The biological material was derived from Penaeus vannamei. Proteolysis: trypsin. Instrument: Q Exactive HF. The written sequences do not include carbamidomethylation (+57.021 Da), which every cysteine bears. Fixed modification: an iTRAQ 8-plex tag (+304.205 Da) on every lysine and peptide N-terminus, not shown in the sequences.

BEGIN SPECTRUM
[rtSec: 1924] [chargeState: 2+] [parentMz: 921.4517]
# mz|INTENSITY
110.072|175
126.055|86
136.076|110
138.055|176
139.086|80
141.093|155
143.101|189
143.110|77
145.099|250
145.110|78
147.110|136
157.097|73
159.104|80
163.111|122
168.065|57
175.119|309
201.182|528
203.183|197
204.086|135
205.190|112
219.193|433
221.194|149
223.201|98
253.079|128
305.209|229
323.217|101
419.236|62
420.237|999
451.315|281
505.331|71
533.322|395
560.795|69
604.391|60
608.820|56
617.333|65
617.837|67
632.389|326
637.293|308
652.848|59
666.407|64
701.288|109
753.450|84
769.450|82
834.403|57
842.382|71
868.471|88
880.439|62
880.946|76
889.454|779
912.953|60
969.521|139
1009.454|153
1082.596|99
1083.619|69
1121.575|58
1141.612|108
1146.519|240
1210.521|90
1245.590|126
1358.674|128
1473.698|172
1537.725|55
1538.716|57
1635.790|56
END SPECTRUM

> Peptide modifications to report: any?
Yes - oxidation on M11.

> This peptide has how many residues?
The peptide is 13 residues long.

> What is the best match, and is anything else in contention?
* DIVHSGLDYSM[Oxidation]ER, almost certain

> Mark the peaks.
175.12 [y1] | 701.29 [y5] | 1210.52 [y10] | 420.24 [b1] | 533.32 [b2] | 632.39 [b3] | 769.45 [b4] | 1141.61 [b8] | 652.85 [b9++] | 1538.72 [b11] | 834.40 [b12++] | 637.29 [y5-CH4SO] | 1009.45 [y9-CH4SO] | 1146.52 [y10-CH4SO] | 1245.59 [y11-CH4SO] | 1358.67 [y12-CH4SO] | 505.33 [a2] | 604.39 [a3] | 889.45 [precursor-CH4SO++] | 912.95 [precursor-NH3++] | 110.07 [H immonium] | 136.08 [Y immonium] | 305.21 [whole tag]